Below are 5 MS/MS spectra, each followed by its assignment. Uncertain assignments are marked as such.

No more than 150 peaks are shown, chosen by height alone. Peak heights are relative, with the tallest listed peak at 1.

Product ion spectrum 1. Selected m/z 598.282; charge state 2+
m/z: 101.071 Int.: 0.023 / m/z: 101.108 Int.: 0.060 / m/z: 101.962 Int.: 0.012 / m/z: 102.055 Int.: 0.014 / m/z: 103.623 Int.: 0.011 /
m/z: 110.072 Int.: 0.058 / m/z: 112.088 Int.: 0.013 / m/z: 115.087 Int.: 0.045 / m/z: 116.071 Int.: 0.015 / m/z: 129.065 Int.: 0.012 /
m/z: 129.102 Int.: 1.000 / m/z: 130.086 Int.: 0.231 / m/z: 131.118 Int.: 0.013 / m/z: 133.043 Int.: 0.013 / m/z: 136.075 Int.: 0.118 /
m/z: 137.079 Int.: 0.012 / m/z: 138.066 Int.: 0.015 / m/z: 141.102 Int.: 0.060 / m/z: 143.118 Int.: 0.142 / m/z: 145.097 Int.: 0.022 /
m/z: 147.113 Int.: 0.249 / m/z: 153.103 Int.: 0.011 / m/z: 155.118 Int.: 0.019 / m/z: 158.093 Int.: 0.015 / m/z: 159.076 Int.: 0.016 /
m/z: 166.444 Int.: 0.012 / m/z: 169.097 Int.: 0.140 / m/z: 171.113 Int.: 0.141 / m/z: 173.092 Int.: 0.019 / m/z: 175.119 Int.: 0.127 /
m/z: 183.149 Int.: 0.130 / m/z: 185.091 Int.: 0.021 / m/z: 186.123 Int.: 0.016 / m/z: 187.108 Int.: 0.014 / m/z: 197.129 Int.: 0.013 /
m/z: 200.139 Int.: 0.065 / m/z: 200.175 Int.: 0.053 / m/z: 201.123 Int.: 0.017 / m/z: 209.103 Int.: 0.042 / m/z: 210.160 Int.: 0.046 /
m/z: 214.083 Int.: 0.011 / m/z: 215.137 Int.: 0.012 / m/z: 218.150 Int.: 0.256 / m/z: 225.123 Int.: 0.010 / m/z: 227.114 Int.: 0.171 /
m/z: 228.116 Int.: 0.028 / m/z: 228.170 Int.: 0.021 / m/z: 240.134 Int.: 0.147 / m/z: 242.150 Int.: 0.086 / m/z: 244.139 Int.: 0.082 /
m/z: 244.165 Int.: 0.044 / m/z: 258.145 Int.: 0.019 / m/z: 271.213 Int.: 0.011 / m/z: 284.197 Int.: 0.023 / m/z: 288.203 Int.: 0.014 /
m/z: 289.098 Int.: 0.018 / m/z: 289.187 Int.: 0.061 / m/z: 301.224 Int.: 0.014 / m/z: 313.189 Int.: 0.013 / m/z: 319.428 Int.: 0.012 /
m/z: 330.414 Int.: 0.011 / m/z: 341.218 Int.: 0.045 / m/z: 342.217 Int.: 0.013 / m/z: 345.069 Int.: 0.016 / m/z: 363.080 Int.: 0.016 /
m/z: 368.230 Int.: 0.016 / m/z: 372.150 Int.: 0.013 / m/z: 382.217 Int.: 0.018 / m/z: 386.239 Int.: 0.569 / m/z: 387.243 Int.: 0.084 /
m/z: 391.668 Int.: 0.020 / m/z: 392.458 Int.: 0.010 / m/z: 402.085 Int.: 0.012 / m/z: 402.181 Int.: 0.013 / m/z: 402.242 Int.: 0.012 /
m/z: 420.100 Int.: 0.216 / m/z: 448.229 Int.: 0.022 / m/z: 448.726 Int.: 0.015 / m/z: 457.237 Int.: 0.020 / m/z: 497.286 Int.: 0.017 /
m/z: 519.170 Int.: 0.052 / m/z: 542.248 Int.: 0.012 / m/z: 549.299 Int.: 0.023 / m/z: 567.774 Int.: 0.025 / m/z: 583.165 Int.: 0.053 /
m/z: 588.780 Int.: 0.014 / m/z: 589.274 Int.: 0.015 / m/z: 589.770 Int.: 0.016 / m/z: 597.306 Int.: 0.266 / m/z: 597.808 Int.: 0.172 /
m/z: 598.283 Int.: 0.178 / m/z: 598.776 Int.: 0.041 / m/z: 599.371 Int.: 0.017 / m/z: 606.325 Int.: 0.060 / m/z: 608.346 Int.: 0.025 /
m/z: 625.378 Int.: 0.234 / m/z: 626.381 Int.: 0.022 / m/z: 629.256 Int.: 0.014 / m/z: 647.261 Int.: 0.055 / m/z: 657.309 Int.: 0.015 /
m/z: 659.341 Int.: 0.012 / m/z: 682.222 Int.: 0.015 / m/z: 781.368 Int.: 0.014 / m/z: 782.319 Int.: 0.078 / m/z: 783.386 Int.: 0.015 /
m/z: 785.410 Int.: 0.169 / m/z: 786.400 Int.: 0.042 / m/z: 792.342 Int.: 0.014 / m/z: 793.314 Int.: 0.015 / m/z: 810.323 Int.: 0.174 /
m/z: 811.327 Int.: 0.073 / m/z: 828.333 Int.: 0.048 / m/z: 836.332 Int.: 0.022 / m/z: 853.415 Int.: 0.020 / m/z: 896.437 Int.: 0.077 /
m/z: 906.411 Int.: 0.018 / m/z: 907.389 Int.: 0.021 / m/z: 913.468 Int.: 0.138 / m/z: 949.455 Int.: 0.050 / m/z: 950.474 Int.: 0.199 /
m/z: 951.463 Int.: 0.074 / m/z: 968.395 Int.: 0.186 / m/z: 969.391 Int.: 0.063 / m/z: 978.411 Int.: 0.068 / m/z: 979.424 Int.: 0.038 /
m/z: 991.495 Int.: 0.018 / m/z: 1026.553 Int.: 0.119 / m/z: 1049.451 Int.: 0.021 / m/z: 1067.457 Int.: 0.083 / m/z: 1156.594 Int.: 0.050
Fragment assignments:
ion	m/z
y1 +K	147.11
y2 +A	218.15
y11	1067.46
b2 +KA	200.14
b10	978.41
b11 +A	1049.45
y1-H2O	129.10
y1-NH3	130.09
y2-NH3	201.12
y3-NH3	258.15
a1	101.11
p-H2O(2+)	589.27
p-NH3(2+)	589.77
p(2+)	598.28
Imm-E	102.06
Proposed peptides:
1. KASADFDEGGAK	outside chance

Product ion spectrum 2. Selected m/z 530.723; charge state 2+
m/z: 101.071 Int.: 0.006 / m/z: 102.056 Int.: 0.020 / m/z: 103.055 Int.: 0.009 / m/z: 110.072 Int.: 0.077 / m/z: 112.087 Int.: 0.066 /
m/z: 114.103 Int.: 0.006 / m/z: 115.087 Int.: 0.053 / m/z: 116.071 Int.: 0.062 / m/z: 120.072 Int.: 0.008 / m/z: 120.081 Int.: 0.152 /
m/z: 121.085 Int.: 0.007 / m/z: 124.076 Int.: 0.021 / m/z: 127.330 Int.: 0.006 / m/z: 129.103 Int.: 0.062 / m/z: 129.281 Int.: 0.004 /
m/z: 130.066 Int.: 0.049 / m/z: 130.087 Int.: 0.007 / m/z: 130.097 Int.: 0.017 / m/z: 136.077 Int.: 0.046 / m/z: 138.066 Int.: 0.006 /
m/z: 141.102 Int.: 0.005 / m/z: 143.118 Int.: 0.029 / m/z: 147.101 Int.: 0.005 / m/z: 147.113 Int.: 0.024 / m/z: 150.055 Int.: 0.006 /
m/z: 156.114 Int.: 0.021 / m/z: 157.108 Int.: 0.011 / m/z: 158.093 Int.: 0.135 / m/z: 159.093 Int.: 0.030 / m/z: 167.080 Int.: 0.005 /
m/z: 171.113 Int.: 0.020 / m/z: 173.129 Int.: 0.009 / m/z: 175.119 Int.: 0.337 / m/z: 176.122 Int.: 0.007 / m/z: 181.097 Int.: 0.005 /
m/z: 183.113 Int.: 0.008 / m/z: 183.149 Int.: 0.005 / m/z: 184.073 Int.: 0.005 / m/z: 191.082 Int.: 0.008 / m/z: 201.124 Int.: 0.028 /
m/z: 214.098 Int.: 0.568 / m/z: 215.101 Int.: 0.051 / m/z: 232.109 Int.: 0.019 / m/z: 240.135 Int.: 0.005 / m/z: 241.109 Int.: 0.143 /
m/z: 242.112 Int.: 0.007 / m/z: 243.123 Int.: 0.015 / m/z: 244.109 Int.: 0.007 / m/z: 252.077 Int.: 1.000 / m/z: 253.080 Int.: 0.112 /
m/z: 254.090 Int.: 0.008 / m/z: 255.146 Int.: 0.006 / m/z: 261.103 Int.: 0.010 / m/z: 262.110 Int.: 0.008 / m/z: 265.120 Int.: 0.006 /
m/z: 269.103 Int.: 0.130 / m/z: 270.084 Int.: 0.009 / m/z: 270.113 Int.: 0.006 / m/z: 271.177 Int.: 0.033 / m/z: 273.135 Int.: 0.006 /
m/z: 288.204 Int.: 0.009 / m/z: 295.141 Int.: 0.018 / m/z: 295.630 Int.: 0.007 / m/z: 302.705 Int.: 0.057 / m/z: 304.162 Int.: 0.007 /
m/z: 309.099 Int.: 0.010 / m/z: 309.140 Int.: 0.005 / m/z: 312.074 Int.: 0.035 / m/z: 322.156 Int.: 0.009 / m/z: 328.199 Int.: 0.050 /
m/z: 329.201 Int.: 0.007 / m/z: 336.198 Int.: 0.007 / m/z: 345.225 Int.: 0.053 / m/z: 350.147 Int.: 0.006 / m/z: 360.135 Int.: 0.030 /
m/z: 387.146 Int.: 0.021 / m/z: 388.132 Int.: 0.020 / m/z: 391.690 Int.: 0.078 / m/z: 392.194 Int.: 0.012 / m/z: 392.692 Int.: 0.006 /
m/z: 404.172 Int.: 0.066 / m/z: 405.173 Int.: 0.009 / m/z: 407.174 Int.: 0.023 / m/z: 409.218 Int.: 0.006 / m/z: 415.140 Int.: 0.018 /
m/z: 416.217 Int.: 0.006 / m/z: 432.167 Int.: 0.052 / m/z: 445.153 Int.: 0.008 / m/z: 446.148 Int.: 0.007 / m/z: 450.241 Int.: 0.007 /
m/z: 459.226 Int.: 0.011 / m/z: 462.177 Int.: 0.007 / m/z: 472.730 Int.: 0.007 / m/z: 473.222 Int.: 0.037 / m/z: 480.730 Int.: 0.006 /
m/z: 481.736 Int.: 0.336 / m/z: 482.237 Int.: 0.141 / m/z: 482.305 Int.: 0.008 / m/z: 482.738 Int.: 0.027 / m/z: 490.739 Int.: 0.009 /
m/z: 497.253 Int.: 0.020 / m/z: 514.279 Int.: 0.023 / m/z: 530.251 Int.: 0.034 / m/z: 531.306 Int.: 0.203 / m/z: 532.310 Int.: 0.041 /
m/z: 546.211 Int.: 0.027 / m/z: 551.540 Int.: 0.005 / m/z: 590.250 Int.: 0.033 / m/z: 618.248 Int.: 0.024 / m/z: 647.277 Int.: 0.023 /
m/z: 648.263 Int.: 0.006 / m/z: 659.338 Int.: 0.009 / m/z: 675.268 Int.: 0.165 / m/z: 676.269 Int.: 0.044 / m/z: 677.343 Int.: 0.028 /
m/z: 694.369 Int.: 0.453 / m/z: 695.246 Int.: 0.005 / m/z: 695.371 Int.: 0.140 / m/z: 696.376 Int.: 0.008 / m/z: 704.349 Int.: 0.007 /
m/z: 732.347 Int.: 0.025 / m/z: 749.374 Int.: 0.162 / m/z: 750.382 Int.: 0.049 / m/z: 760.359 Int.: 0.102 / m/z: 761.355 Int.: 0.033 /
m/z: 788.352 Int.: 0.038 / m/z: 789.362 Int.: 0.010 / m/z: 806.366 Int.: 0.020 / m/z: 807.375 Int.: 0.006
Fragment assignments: -
Proposed peptides: unknown

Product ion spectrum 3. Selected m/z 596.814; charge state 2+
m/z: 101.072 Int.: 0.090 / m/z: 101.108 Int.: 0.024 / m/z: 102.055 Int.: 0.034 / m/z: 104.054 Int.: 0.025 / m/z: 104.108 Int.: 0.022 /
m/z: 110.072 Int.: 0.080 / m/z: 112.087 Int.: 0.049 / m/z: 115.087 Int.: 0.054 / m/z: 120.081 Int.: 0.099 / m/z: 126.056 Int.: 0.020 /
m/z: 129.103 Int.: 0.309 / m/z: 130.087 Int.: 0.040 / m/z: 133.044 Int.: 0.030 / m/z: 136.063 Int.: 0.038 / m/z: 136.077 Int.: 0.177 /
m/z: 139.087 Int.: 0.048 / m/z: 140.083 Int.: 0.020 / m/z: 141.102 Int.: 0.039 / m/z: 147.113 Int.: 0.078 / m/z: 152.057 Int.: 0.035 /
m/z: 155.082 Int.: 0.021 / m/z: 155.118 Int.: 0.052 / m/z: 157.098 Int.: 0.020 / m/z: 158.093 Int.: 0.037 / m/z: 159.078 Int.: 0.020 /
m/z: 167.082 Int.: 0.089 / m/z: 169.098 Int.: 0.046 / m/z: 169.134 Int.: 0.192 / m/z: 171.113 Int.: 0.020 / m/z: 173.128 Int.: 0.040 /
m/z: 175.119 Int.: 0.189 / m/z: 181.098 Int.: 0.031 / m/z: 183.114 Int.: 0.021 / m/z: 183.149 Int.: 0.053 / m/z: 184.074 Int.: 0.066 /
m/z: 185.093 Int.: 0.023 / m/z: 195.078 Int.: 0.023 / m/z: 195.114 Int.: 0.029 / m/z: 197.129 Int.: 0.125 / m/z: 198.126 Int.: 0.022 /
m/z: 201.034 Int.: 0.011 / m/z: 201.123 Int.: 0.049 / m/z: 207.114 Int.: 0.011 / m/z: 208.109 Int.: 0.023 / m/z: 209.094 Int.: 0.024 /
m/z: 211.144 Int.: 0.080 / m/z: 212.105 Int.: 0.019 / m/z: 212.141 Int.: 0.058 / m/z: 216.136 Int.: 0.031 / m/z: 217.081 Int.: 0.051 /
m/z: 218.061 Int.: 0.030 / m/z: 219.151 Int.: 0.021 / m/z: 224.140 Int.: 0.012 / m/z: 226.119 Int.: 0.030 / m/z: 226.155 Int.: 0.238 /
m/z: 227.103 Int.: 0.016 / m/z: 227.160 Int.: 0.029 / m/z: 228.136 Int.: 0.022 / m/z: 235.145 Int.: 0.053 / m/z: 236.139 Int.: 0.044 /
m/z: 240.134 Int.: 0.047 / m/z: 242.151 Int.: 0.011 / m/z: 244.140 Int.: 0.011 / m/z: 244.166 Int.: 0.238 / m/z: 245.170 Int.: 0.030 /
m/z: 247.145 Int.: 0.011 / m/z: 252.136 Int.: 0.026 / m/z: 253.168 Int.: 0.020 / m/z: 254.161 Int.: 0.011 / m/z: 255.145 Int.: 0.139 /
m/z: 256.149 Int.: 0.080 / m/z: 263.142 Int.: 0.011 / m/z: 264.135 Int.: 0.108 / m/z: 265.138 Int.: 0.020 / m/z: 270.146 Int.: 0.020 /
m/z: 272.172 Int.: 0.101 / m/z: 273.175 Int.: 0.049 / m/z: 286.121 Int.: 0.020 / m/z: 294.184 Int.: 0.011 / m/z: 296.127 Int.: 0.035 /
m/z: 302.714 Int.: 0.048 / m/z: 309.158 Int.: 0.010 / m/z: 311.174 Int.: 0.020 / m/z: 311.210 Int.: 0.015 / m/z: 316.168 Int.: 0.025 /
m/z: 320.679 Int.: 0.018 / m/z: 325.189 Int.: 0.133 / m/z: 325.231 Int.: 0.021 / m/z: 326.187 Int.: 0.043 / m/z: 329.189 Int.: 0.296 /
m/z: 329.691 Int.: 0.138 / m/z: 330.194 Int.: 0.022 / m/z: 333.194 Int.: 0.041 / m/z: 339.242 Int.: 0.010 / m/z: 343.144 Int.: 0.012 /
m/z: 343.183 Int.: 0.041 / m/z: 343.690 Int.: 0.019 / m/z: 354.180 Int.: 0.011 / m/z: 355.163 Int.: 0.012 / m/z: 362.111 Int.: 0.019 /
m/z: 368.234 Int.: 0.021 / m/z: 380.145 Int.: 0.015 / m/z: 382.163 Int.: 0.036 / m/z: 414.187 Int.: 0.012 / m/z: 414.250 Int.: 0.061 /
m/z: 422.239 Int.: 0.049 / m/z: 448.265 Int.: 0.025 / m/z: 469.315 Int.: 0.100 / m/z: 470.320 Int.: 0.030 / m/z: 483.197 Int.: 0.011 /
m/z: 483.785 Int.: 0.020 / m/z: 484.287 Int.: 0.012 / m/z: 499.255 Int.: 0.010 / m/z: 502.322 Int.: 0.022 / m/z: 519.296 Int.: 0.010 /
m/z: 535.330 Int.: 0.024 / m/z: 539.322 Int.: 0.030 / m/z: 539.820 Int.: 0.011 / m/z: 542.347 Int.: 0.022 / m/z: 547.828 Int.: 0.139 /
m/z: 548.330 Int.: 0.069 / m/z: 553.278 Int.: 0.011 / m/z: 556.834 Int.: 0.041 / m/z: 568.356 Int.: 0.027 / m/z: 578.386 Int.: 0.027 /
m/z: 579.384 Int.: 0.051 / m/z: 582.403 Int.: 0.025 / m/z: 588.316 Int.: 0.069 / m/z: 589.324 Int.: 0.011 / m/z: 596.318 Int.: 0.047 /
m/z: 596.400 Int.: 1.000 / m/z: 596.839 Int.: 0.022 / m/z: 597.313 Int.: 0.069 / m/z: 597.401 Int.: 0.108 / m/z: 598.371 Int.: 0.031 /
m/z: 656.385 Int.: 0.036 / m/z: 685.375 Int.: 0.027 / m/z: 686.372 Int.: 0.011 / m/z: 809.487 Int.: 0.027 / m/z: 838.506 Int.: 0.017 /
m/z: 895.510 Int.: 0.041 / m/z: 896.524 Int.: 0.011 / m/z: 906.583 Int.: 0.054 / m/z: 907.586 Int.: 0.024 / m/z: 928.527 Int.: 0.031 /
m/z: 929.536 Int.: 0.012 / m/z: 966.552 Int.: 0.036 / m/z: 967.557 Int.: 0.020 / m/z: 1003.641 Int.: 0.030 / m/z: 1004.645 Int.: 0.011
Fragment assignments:
ion	m/z
y1 +R	175.12
y4 +PAA	414.25
y5 +K	542.35
y6 +N	656.39
y1-NH3	158.09
y8-H3PO4	838.51
y9-H3PO4	895.51
y9-H3PO4(2+)	448.27
y10-H3PO4	966.55
y10-H3PO4(2+)	483.79
b2-NH3	183.11
b3-NH3	240.13
b4-H3PO4	326.19
a1	101.11
p-H3PO4(2+)	547.83
Imm-R-NH3	112.09
y10-H3PO4(2+) isotope	484.29
p-H3PO4(2+) isotope	548.33
y10-H3PO4 isotope	967.56
Proposed peptides:
1. KAGS(ph)INKPAAR	probable

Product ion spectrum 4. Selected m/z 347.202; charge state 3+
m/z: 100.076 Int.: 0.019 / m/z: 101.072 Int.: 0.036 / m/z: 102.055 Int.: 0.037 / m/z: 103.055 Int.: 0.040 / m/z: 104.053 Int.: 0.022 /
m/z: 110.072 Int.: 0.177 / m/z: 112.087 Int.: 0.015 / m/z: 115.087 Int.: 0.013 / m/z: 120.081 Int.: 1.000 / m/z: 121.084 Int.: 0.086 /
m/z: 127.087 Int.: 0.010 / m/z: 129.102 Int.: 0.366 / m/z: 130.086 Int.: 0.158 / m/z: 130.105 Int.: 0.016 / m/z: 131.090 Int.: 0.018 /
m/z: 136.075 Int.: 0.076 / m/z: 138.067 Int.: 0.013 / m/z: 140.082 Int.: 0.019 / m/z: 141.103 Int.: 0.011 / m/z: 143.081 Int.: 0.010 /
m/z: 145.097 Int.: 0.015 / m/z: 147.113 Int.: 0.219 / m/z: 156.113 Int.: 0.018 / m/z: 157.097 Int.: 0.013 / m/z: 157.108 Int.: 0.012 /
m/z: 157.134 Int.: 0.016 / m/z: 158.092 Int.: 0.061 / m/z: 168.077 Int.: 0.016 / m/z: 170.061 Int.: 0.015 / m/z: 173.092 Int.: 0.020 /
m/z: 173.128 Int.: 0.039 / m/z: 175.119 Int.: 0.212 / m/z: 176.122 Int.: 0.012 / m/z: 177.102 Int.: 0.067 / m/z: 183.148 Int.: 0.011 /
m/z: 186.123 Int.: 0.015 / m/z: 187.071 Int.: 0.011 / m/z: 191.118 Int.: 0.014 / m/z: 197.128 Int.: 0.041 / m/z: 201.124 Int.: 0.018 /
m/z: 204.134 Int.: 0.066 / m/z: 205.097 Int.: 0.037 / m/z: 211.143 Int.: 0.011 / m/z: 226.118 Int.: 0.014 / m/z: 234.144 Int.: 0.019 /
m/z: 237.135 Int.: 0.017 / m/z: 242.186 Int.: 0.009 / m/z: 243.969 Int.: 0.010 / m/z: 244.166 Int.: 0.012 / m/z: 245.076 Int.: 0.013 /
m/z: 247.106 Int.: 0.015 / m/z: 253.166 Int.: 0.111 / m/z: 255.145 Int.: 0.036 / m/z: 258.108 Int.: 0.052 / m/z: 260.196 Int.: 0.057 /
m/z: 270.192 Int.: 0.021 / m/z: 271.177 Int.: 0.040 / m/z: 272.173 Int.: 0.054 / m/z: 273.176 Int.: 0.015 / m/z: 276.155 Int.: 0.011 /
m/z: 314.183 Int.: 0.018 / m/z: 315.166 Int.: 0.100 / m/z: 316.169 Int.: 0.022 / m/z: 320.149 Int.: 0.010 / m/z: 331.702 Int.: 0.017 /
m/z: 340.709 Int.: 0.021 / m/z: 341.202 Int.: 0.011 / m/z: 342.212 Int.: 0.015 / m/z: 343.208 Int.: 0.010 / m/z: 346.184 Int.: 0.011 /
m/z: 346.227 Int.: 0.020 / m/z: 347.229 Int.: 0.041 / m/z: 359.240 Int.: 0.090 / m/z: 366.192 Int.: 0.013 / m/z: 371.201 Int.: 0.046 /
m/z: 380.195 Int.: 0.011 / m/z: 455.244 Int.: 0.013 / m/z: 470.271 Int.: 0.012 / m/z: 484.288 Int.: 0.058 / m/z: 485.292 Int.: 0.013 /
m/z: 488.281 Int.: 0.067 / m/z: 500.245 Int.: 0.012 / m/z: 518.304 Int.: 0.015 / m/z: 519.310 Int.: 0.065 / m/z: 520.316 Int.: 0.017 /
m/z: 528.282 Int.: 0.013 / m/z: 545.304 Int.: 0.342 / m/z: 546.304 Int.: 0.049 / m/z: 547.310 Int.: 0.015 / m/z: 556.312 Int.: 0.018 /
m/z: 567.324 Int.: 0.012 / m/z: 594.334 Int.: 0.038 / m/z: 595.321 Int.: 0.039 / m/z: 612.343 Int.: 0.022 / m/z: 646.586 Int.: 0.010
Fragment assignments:
ion	m/z
y1 +K	147.11
y2 +S	234.14
y4 +HI	484.29
y6 +AG	612.34
b6	556.31
y1-H2O	129.10
y1-NH3	130.09
y6-H2O	594.33
y6-NH3	595.32
p-H2O(3+)	341.20
Imm-H	110.07
y1-H2O isotope	130.11
y1-NH3 isotope	131.09
y4 isotope	485.29
Proposed peptides:
1. KAIDAGHISK	outside chance

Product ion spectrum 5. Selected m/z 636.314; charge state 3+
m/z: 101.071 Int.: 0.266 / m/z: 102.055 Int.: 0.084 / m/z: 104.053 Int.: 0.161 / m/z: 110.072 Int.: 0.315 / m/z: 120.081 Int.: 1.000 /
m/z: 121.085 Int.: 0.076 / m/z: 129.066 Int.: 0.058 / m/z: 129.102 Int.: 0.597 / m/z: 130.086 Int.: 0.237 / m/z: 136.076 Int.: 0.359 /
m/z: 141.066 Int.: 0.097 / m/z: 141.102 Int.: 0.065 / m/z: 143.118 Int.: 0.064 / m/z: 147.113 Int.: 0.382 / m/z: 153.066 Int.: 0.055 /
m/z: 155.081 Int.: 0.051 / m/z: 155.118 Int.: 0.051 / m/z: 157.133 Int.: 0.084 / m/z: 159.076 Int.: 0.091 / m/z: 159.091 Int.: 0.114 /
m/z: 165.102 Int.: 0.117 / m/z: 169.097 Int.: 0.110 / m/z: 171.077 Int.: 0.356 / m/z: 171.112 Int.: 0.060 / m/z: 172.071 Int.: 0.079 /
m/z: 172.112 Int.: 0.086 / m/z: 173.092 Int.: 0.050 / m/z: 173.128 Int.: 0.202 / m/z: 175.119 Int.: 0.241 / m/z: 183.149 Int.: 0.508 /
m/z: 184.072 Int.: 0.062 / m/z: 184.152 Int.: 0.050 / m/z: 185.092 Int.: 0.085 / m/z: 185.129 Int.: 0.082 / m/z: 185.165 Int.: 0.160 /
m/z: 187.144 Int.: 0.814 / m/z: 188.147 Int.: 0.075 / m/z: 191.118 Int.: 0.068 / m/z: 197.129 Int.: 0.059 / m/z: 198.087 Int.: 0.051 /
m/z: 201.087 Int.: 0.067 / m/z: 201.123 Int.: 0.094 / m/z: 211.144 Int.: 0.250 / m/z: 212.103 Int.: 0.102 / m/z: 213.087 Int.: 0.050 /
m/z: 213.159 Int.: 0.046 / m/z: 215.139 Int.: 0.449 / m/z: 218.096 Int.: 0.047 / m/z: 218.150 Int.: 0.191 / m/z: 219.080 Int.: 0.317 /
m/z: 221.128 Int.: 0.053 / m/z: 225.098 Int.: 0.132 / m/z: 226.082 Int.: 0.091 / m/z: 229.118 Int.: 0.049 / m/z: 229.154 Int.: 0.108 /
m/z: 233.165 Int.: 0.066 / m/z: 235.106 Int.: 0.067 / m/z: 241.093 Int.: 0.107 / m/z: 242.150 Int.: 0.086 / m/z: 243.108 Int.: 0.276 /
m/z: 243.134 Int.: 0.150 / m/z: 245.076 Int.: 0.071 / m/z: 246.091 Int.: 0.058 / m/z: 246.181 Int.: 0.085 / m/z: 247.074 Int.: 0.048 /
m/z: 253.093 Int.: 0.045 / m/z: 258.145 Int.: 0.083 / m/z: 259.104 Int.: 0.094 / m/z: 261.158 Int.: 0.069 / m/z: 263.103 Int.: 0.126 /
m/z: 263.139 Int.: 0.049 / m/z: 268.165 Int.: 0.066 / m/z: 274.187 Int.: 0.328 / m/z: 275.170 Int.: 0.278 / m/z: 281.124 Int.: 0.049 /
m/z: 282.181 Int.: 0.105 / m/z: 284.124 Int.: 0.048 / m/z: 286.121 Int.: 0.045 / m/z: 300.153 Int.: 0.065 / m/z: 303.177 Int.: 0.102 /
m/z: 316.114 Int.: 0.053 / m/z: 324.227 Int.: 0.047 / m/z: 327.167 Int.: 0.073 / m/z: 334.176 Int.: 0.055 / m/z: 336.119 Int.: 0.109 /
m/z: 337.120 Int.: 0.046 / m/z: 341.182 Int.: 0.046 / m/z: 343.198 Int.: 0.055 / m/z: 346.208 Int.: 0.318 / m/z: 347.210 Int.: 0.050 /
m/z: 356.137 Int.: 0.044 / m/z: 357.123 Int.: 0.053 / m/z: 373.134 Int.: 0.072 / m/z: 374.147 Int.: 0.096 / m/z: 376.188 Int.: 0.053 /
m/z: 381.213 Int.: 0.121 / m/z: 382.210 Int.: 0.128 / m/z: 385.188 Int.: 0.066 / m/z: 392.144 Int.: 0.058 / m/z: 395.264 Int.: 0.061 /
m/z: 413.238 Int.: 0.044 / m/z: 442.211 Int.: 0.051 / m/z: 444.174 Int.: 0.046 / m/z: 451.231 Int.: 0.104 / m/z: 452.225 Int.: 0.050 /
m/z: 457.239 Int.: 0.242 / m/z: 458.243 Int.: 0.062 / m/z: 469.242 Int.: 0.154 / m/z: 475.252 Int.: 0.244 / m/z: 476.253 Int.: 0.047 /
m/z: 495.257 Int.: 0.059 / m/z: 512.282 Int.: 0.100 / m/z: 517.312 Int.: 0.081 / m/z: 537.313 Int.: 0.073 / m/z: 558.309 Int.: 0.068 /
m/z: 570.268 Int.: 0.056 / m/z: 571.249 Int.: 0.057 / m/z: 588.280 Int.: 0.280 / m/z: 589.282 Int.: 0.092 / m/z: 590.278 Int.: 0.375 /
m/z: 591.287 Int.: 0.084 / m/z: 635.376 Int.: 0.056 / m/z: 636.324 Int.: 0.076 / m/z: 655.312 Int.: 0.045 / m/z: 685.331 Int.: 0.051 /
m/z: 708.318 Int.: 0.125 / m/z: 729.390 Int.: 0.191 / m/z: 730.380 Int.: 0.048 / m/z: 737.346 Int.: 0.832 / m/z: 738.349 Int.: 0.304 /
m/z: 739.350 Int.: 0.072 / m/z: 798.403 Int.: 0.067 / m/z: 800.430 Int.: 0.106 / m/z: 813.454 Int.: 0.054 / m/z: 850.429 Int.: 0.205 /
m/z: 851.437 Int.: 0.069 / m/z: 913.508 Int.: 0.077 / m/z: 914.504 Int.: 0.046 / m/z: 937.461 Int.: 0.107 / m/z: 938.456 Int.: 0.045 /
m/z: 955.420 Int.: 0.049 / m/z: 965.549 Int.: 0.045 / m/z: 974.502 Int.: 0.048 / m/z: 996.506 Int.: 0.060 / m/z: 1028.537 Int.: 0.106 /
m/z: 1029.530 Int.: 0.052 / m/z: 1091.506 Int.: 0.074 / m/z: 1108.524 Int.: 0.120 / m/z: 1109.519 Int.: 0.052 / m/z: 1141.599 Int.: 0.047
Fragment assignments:
ion	m/z
y1 +K	147.11
y2 +A	218.15
y3 +G	275.17
y4 +A	346.21
y5 +E	475.25
y6 +D	590.28
y7 +F	737.35
y8 +L	850.43
y9 +S	937.46
y11 +GN	1108.52
b2 +TL	215.14
b3 +Q	343.20
b4 +N	457.24
b5 +M	588.28
b6 +P	685.33
y1-H2O	129.10
y1-NH3	130.09
y2-NH3	201.12
y3-NH3	258.15
y11-NH3	1091.51
b2-H2O	197.13
b5-H2O	570.27
b5-NH3	571.25
a2	187.14
int. AG	129.07
int. IG-CO	143.12
int. IG	171.11
int. GN	172.07
int. EA-CO	173.09
int. PI-CO	183.15
int. EA	201.09
int. PI	211.14
int. NM-CO	218.10
int. LF-CO	233.17
int. FD-CO	235.11
int. GNS-H2O	241.09
int. LQ	242.15
int. QN	243.11
int. DE	245.08
int. NM	246.09
int. GNS	259.10
int. LF	261.16
int. FD	263.10
int. PIG	268.17
int. DEA	316.11
int. DEAG	373.13
int. QNM	374.15
int. LFD	376.19
int. PIGN	382.21
int. FDE	392.14
int. PIGNS	469.24
Imm-Q	101.07
Imm-E	102.06
Imm-M	104.05
Imm-F	120.08
Imm-F isotope	121.09
int. PI-CO isotope	184.15
a2 isotope	188.15
y4 isotope	347.21
b4 isotope	458.24
y5 isotope	476.25
b5 isotope	589.28
y6 isotope	591.29
y7 isotope	738.35
y7 2nd isotope	739.35
y8 isotope	851.44
y9 isotope	938.46
y11 isotope	1109.52
Proposed peptides:
1. TLQNMPIGNSLFDEAGAK picked at isotope +1	probable

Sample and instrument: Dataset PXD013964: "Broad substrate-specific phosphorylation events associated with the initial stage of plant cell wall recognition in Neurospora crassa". In terms of species, the sample is from Neurospora crassa. Proteins were proteolysed with trypsin. Source instrument: Q Exactive.